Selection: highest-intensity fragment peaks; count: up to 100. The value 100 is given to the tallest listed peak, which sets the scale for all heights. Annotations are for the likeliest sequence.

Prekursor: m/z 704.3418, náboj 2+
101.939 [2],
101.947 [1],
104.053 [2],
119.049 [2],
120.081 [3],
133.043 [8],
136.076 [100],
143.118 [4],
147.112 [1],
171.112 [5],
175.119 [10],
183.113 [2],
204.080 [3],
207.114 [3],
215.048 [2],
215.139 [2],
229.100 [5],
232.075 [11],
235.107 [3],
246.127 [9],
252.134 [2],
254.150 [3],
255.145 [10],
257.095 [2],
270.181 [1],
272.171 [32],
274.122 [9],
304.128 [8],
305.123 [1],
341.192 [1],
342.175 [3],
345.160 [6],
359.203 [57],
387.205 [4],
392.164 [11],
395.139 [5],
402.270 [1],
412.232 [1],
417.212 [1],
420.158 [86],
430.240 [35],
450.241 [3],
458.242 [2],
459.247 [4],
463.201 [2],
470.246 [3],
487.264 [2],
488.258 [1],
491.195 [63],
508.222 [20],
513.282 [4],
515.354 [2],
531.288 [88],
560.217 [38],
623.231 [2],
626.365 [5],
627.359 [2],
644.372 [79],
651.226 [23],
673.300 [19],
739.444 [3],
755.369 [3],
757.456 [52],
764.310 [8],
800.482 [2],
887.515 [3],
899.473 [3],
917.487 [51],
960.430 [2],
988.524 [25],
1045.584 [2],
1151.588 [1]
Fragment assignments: 136.076 -> immonium Y | 531.288 -> y5 | 420.158 -> b3 | 644.372 -> y6 | 491.195 -> b4 | 359.203 -> y3 | 757.456 -> y7 | 917.487 -> y8 | 430.240 -> y4 | 272.171 -> y2 | 988.524 -> y9 | 651.226 -> b5 | 508.222 -> internal LYAC[Carbamidomethyl] | 232.075 -> internal AC[Carbamidomethyl] | 392.164 -> a3 | 255.145 -> y2-NH3 | 175.119 -> y1 | 274.122 -> internal C[Carbamidomethyl]L | 246.127 -> internal C[Carbamidomethyl]L-CO | 764.310 -> b6 | 133.043 -> immonium C(cam) | 345.160 -> internal AC[Carbamidomethyl]L | 395.139 -> internal YAC[Carbamidomethyl] | 229.100 -> a2 | 626.365 -> y6-H2O | 459.247 -> y8++ | 387.205 -> internal C[Carbamidomethyl]LL | 513.282 -> y5-H2O | 450.241 -> y8-H2O++ | 235.107 -> internal YA | 739.444 -> y7-H2O | 207.114 -> internal YA-CO | 342.175 -> y3-NH3 | 204.080 -> internal AC[Carbamidomethyl]-CO | 899.473 -> y8-H2O | 960.430 -> b8-H2O | 257.095 -> b2 | 463.201 -> a4 | 458.242 -> internal AC[Carbamidomethyl]LL | 623.231 -> a5 | 215.139 -> internal LT | 412.232 -> y4-H2O | 341.192 -> y3-H2O | 1151.588 -> y10
Best candidate: C[Pyro-carbamidomethyl]LYAC[Carbamidomethyl]LLTASPR
Match probability: 75%
Could also be: none found
Measured neutral mass: 1406.669 Da

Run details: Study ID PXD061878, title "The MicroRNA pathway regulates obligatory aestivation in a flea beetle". Sample organism: Psylliodes chrysocephalus. Sample conditions: material: whole body, adult females (pool of 4). Proteins were digested with trypsin. For these measurements the instrument was Q Exactive and fragmentation was done by HCD.